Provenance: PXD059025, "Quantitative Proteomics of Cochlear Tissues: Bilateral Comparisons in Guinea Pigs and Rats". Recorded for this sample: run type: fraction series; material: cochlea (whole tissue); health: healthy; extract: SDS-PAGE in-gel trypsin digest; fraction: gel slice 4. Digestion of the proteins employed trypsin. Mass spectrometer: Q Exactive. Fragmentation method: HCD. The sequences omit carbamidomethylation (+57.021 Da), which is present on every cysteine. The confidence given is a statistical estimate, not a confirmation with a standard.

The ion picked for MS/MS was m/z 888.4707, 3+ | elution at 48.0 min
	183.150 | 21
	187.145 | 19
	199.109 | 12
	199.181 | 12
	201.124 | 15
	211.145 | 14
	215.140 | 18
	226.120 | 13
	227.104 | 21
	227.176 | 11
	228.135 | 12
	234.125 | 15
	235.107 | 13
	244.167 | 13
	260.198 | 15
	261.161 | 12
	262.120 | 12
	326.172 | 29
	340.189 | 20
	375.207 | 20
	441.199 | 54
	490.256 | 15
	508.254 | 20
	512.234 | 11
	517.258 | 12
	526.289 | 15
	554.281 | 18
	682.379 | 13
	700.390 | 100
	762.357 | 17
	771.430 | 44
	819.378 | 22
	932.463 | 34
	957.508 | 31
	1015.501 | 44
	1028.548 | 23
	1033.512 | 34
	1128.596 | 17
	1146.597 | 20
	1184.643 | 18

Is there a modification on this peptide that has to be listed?
No, none to report.

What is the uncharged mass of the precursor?
2662.390 Da; that is (m/z − 1.00728) times 3.

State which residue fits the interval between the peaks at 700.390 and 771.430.
A residue mass of 71.037, that of alanine (A), matches the observed gap of 71.040.

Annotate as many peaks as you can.
700.390: y6 | 441.199: int(PLDD) | 1015.501: b12-H2O | 771.430: y7 | 1033.512: b12 | 932.463: b11 | 957.508: y8 | 326.172: int(PLD) | 1028.548: y9 | 819.378: b10 | 183.150: int(PL-CO) | 508.254: b12-H2O++ | 1146.597: b13 | 187.145: int(IT-CO) | 215.140: int(IT) | 1184.643: y11 | 554.281: int(PLDDL) | 762.357: b9 | 1128.596: b13-H2O | 260.198: y2 | 490.256: y4 | 211.145: int(PL) | 226.120: b3 | 682.379: y6-H2O | 235.107: int(FS) | 261.161: int(IF) | 517.258: b12++ | 228.135: int(GVA)

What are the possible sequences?
1. GPAAAAHDAGITIFSVGVAWAPLDDLK, probability 99%

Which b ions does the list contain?
b3, b9, b10, b11, b12 and b13.

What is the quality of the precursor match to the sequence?
Taking 888.4658 as the calculated m/z, the error equals +5.5 ppm.

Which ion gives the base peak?
m/z 700.390 is identified as y6, representing the last 6 residues (PLDDLK), charge 1+.

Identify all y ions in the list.
y2, y4, y6, y7, y8, y9 and y11.